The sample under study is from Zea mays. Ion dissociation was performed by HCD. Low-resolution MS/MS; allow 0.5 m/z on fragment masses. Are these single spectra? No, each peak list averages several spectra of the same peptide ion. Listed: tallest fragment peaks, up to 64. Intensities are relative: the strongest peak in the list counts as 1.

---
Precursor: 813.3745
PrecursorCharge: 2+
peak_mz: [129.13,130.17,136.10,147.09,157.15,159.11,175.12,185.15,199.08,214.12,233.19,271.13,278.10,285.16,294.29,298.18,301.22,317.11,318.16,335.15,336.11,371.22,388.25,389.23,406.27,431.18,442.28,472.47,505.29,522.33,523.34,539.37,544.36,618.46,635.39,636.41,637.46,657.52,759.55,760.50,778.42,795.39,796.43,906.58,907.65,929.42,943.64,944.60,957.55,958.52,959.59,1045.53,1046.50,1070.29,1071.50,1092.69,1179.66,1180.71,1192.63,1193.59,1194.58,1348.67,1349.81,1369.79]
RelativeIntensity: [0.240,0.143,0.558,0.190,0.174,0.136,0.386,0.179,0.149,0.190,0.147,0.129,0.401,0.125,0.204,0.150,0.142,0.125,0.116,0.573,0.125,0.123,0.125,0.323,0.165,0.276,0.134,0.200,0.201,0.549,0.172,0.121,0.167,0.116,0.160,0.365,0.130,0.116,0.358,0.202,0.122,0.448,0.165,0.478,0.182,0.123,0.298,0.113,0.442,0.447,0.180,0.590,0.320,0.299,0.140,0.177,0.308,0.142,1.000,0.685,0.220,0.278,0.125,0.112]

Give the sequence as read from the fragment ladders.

Precursor neutral mass is 1624.734 Da (m/z 813.3745, charge state 2+).

The y ladder begins at 19.018 (water plus a proton) and is read from the C-terminus:
y1 175.12: +156.10 = R
y 522.33: +347.21 = a gap that this step does not resolve
y 635.39: +113.06 = L/I
y 795.39: +160.00 = a gap, perhaps C + G
y 958.52: +163.13 = Y
y 1045.53: +87.01 = S
y 1192.63: +147.10 = F
y 1348.67: +156.04 = a gap, perhaps R, or G + V
What remains between the final y ion and the whole peptide (MH+)? 277.07 = a gap, perhaps N + Y

Series: b; read from: N-terminus; start: a proton (1.007):
b2 278.10: +277.09 = a gap, perhaps N + Y
b3 335.15: +57.05 = G

b 335.15 plus y 1192.63 differs from the neutral mass plus two protons by 98.97 = V

Reading, N- to C-terminus: [277.09]GVFSY[160.00]L[347.21]R (unresolved stretches are given as masses). Each L may be isoleucine.

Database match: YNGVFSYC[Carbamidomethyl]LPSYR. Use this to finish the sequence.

277.09 Da is YN, whose residues add up to 277.106.
160.00 Da is C[Carbamidomethyl], whose residues add up to 160.031.
347.21 Da is PSY, whose residues add up to 347.148.
Its calculated mass is 1624.734 Da, and the precursor gives 1624.734.

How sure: secure, 99%
Annotated peaks:
1192.63	y(9)
1193.59	y(9) iso1
1045.53	y(8)
335.15	b(3)
522.33	y(4)
795.39	y(6)
958.52	y(7)
278.10	b(2)
175.12	y(1)
1046.50	y(8) iso1
1348.67	y(11)
505.29	y(4)-NH3
959.59	y(7) iso1
157.15	y(1)-H2O
523.34	y(4) iso1
406.27	a(4)
796.43	y(6) iso1
635.39	y(5)
1349.81	y(11) iso1
317.11	b(3)-H2O
778.42	y(6)-NH3